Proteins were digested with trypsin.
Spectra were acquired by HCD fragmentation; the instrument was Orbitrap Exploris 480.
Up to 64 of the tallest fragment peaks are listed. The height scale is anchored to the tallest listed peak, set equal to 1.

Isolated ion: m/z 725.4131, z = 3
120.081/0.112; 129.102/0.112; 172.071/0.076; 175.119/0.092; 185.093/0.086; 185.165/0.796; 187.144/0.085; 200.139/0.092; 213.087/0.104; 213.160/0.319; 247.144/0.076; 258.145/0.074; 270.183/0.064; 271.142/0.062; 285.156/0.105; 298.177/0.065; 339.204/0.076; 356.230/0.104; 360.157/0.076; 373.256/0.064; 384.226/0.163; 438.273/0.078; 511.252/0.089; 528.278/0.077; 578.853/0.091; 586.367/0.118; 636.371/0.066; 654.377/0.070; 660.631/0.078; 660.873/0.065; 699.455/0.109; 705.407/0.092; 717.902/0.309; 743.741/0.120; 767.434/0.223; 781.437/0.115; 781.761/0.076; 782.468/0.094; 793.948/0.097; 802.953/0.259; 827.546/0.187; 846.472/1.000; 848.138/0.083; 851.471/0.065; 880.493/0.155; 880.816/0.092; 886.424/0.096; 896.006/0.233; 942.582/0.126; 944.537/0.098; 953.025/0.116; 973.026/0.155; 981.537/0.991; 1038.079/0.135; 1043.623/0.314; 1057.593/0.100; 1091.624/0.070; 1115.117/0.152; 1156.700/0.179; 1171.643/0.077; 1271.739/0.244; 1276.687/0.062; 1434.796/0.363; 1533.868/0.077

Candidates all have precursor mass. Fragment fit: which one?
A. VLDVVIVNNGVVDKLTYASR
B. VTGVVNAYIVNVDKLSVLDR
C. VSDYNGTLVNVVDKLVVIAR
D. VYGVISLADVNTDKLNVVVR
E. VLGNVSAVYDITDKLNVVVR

Choose E, VLGNVSAVYDITDKLNVVVR.

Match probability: 0.99
Fragment ions: internal GN = 172.071, y1 = 175.119, a2 = 185.165, b2 = 213.160, internal VSA = 258.145, b3 = 270.183, internal GNV = 271.142, internal LGN = 285.156, y3-17 = 356.230, y3 = 373.256, b4 = 384.226, y10^2+ = 578.853, y5 = 586.367, y11^2+ = 636.371, y6 = 699.455, y12^2+ = 717.902, y13^2+ = 767.434, y14-18^2+ = 793.948, y14^2+ = 802.953, y7 = 827.546, y15^2+ = 846.472, y16^2+ = 896.006, y8 = 942.582, y17^2+ = 953.025, y18-17^2+ = 973.026, y18^2+ = 981.537, y19^2+ = 1038.079, y9 = 1043.623, y10 = 1156.700, y11 = 1271.739, y12 = 1434.796, y13 = 1533.868